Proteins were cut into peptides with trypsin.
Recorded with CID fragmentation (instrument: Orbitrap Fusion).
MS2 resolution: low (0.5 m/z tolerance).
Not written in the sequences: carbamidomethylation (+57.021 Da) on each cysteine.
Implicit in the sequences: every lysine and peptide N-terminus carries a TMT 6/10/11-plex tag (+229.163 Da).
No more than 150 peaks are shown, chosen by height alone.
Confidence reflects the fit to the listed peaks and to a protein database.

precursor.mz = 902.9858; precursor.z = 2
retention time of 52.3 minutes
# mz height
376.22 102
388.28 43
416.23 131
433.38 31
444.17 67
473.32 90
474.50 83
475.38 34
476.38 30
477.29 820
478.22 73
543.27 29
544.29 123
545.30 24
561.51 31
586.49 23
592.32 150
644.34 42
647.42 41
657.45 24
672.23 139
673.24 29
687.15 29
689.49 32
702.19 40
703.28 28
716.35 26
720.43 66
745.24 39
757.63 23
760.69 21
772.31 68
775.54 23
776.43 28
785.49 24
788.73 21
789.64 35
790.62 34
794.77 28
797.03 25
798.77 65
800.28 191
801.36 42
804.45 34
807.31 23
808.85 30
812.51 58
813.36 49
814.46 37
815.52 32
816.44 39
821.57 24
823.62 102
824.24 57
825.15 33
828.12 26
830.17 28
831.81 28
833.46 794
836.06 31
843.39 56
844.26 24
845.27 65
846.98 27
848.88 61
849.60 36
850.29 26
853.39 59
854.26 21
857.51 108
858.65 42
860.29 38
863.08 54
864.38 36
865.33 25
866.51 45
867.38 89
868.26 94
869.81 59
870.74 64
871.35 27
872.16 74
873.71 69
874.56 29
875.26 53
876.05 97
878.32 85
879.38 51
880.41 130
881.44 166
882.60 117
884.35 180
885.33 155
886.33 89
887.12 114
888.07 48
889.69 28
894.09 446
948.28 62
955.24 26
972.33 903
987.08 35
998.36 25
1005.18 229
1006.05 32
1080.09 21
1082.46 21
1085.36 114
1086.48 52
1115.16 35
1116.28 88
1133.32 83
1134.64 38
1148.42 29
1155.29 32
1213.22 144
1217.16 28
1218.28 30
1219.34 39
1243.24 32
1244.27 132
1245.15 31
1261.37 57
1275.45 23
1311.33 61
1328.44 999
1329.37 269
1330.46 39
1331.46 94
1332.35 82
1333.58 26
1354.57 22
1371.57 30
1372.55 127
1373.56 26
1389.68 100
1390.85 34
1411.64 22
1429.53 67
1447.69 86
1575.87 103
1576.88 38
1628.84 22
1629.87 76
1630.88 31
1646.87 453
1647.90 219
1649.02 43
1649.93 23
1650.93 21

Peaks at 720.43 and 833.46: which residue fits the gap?
The distance between the peaks is 113.03, which fits the residue mass of leucine or isoleucine (L/I), 113.08.

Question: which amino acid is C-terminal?
It is lysine (K).

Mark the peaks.
376.22: y1+ +K, 477.29: y2+ +T, 592.32: y3+ +D, 720.43: y4+ +Q, 833.46: y5+ +L, 1005.18: y7+ +GD, 1133.32: y8+ +Q, 1389.68: y10+ +QQ, 416.23: b1+ +W, 544.29: b2+ +Q, 672.23: b3+ +Q, 800.28: b4+ +Q, 857.51: b5+ +G, 972.33: b6+ +D, 1085.36: b7+ +L, 1328.44: b9+ +QD, 1429.53: b10+ +T, 1371.57: y10-H2O+, 1372.55: y10-NH3+, 1411.64: b10-H2O+, 644.34: a3+, 772.31: a4+, 894.09: parent-H2O++, 478.22: y2+ iso1, 545.30: b2+ iso1, 673.24: b3+ iso1, 801.36: b4+ iso1, 858.65: b5+ iso1, 1006.05: y7+ iso1, 1086.48: b7+ iso1, 1329.37: b9+ iso1, 1373.56: y10-NH3+ iso1, 1390.85: y10+ iso1

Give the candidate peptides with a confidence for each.
WQQQGDLQDTK [confident]